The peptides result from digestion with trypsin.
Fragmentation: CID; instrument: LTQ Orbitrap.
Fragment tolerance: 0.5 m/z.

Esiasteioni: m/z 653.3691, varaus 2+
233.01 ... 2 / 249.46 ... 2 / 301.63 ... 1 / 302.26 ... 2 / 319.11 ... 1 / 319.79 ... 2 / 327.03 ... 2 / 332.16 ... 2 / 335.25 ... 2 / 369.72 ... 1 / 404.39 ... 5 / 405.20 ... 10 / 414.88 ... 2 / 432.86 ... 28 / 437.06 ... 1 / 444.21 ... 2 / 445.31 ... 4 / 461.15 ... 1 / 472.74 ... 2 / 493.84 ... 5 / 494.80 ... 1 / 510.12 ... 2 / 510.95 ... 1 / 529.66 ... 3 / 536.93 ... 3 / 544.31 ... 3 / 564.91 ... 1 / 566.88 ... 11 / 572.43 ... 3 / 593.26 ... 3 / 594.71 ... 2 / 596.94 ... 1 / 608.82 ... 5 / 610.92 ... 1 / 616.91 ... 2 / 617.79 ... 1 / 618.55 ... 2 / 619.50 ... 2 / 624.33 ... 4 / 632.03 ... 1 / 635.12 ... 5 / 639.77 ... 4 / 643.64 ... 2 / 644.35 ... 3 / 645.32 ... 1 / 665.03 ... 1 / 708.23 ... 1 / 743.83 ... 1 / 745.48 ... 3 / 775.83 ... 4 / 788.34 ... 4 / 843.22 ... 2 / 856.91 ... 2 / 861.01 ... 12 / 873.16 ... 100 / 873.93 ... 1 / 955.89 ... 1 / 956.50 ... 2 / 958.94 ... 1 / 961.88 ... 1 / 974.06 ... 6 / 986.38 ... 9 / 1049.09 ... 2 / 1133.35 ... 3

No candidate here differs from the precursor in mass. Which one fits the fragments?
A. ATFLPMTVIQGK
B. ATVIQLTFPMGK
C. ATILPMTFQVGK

A

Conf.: 99%
Peaks accounted for:
m/z 332.16: y3
m/z 405.20: a4
m/z 432.86: b4
m/z 493.84: y9^2+
m/z 544.31: y5
m/z 566.88: y10^2+
m/z 843.22: b8-18
m/z 861.01: b8
m/z 873.16: y8
m/z 986.38: y9
m/z 1133.35: y10